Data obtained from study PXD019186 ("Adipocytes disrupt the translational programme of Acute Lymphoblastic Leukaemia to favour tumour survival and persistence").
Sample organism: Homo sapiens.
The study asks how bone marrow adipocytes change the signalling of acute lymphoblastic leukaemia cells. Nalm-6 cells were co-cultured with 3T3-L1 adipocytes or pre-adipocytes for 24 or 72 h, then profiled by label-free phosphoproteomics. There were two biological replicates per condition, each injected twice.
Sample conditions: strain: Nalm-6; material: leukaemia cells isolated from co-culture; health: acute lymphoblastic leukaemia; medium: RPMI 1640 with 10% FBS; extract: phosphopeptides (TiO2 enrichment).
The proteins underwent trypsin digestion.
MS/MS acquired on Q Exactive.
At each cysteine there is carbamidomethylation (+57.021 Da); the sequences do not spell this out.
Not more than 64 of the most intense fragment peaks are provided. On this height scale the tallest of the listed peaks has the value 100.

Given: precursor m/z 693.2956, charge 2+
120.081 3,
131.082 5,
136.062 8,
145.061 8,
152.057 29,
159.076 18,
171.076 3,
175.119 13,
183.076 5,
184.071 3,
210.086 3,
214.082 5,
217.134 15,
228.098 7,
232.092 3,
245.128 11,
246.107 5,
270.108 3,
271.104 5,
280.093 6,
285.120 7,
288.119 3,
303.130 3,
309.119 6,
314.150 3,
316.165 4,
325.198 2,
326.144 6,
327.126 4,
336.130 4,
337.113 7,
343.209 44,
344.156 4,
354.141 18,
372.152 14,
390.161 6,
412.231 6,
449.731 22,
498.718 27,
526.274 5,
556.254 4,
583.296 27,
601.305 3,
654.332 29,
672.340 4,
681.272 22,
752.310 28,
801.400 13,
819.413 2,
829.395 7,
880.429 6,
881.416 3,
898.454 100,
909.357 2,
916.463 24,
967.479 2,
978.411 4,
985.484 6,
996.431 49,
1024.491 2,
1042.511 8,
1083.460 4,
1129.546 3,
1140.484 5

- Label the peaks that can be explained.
  y_1 175.119, y_3 343.209, y_6 681.272, y_7 752.310, y_9 996.431, y_9++ 498.718, y_10 1083.460, y_11 1140.484, b_2 159.076, b_3 246.107, b_4 303.130, b_5 390.161, y_3-H2O 325.198, y_4-H3PO4 412.231, y_5-H3PO4 526.274, y_6-H3PO4 583.296, y_7-H3PO4 654.332, y_8-H3PO4 801.400, y_9-H3PO4 898.454, y_9-H2O 978.411, y_9-H3PO4++ 449.731, y_10-H3PO4 985.484, y_11-H3PO4 1042.511, y_12-H3PO4 1129.546, b_3-H2O 228.098, b_4-H2O 285.120, b_5-H2O 372.152, a_2 131.082, internal-GS 145.061, internal-SGS-H2O 214.082, internal-PF-CO 217.134, internal-SGS 232.092, internal-PF 245.128, internal-PFA 316.165, immonium F 120.081

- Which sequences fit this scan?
  TGSGSPFAGNS(ph)PAR
ID confidence: near certain
Competing matches: -